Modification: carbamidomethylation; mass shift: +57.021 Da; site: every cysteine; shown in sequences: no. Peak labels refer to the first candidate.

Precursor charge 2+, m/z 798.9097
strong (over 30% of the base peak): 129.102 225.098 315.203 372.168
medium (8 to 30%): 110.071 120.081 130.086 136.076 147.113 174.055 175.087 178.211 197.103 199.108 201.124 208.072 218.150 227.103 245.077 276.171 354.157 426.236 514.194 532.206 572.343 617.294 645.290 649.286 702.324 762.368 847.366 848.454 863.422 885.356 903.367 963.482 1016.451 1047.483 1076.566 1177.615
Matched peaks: -
What it could be: no peptide assigned
Precursor neutral mass: 1595.805 Da

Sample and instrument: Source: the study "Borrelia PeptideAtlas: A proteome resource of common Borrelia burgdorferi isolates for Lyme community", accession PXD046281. Organism(s): Borreliella burgdorferi. Conditions of this sample: run type: fraction series; strain: B31-5A4; extract: total proteome, high pH reversed-phase fractionation; fraction: fraction 6.